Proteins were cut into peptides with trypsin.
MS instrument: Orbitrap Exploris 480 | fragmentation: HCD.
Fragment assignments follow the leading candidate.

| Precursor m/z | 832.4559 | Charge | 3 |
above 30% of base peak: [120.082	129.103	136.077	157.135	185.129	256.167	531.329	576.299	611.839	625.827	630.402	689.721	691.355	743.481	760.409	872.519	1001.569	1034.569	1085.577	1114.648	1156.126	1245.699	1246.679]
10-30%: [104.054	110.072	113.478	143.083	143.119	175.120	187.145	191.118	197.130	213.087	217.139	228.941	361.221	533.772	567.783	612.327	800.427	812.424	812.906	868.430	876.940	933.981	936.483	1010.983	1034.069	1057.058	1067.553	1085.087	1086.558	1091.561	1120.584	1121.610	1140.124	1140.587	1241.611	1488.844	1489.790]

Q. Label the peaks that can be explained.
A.
y1 +R 175.120
y3 +VS 361.221
y5 +GI 531.329
y6 +V 630.402
y7 +I 743.481
y8 +E 872.519
y9 +E 1001.569
y10 +L 1114.648
y11 +M 1245.699
y14 +SGV 1488.844
y21^2+ 1085.087
y22^2+ +A 1120.584
y23^2+ +A 1156.126
b2 +AI 185.129
b3 +A 256.167
b10 936.483
b13^2+ +ASG 576.299
b14^2+ +V 625.827
b15^2+ +M 691.355
b17^2+ +LE 812.424
b18^2+ +E 876.940
b13-NH3^2+ 567.783
b18-NH3^2+ 868.430
a2 157.135
internal AA 143.083
imm. M 104.054
imm. H 110.072

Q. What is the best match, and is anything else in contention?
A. AIAAGTDKAHASGVMLEEIVGIVSR
Posterior probability: 0.99

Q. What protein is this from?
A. Methyl-accepting chemotaxis protein (C3Y92_11605, A0A4P6HL20, Solidesulfovibrio carbinolicus), residues 578 to 602.